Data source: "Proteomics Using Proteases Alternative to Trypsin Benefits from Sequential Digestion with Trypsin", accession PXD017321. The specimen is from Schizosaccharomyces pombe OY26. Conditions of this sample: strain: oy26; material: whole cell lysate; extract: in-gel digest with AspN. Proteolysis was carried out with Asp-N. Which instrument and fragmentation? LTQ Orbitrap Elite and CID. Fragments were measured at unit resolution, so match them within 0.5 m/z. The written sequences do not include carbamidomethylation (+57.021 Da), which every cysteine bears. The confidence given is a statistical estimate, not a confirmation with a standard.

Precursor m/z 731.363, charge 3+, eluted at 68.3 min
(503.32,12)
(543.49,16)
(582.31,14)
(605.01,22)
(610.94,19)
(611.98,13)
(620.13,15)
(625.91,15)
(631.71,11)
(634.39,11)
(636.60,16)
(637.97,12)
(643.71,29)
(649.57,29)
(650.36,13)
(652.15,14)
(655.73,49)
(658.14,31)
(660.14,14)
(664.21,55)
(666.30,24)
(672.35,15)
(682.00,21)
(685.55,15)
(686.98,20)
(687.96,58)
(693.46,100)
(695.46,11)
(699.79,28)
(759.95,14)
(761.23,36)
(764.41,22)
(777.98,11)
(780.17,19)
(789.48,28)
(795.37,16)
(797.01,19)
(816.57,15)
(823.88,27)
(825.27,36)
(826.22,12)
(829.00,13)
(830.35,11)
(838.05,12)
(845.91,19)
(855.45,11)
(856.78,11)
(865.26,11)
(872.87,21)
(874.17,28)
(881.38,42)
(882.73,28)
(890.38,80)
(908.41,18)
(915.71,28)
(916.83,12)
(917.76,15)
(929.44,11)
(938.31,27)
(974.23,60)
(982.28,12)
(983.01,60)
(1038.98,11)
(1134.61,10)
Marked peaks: 503.32 [y5], 666.30 [y6 +Y], 795.37 [y7 +E], 908.41 [y8 +I], 1134.61 [y10 +PE], 761.23 [y13++ +TRE], 825.27 [y14++ +E], 890.38 [y15++ +E], 655.73 [y17+++ +GK], 1038.98 [y18++ +I], 693.46 [y18+++], 672.35 [b6], 929.44 [b8 +TR], 874.17 [b15++], 664.21 [b17+++ +KD], 687.96 [b18+++ +A]
First choice: DIGKEETREPEIEYGKDAL - very strong
PTMs: none | Elemental formula: C94H150N24O36 | Calculated mass: 2191.0645 Da | Explained intensity: 37% | Backbone bonds with an ion: 14 of 18 | Protein match: L-2-aminoadipate reductase (lys1, P40976) | Protein positions: 965-983 | Organism: Schizosaccharomyces pombe | Observed mass: 2191.067 Da | Stretches of unproven order: G3-K4, T7-R8, P10-E11, K16-D17